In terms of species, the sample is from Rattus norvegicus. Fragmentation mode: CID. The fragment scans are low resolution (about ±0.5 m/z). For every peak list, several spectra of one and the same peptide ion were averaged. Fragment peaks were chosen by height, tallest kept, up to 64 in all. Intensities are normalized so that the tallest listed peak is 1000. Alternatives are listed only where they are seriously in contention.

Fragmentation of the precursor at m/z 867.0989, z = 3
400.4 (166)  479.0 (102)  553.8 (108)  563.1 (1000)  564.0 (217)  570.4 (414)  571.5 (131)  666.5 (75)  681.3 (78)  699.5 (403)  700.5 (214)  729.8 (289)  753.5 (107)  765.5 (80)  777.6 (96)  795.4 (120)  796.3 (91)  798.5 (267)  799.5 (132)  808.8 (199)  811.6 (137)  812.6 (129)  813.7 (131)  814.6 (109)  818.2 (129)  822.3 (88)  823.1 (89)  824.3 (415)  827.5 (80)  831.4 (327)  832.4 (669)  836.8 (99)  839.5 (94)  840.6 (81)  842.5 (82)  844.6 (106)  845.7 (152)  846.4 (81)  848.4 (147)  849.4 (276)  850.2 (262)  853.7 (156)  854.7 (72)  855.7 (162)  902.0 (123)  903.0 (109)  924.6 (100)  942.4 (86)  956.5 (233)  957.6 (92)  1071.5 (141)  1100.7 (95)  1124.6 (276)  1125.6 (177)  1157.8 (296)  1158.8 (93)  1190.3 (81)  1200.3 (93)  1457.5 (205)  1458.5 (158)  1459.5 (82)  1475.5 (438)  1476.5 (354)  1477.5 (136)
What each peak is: 400.4 y3; 570.4 y5; 699.5 y6; 798.5 y7; 956.5 y9; 479.0 y9^2+; 1124.6 y11; 563.1 y11^2+; 1157.8 y21^2+; 824.3 y22^3+; 666.5 b6; 795.4 b7; 1071.5 b9; 1475.5 b12; 822.3 b14^2+; 924.6 b8-H2O; 571.5 y5 13C; 799.5 y7 13C; 957.6 y9 13C; 1125.6 y11 13C; 1476.5 b12 13C
Suggested sequence: ERPGLIEFEEC(cam)DPASAVEGIKPR (prob. 99%)
Chemical formula: C112H179N31O38S | Monoisotopic mass: 2598.2748 Da | Explained intensity: 46% | Bond coverage: 11 of 22 | From protein: F-BAR domain only protein 2 (Fcho2, D3ZYR1) | Position in protein: 263-285 | Protein's organism: Rattus norvegicus | Residues whose order the peaks leave open: P3-I6, F8-E9, E10-D12, P13-A14, S15-A16, G19-I20, K21-R23